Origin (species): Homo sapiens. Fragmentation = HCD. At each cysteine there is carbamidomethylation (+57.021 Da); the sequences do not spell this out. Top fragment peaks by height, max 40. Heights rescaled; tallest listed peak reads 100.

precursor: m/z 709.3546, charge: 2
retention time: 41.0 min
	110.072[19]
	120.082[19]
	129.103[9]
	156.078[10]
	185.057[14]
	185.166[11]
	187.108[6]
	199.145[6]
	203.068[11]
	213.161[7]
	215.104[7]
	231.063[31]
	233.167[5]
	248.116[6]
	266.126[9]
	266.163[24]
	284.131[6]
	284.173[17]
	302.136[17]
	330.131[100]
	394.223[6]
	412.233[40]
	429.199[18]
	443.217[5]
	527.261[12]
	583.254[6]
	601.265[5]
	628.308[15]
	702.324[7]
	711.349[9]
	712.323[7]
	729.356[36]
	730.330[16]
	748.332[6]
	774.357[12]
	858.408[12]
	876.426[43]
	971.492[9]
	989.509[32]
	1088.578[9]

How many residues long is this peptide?
13 residues in total.

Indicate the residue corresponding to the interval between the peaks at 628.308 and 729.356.
gap=101.048; residue=threonine (T); residue mass=101.048

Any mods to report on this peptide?
Negative.

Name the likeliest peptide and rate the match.
DDVVLFTTDGAHK, near certain, 99%

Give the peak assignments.
imm. H 110.072, imm. F 120.082, y1-H2O 129.103, int. VL-CO 185.166, int. DV-CO 187.108, int. VV 199.145, a2 203.068, int. VL 213.161, int. DV 215.104, b2 231.063, int. GAH 266.126, y2-H2O 266.163, y2 284.173, a3 302.136, b3 330.131, y4-H2O 394.223, y4 412.233, b4 429.199, y5 527.261, y6 628.308, y7-H2O 711.349, y7-NH3 712.323, y7 729.356, y8-H2O 858.408, y8 876.426, y9-H2O 971.492, y9 989.509, y10 1088.578

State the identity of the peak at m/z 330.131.
The signal at m/z 330.131 corresponds to b3, namely the first 3 residues (DDV), charge 1+.

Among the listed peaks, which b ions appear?
b2, b3 and b4.

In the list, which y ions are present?
y2, y4, y5, y6, y7, y8, y9 and y10.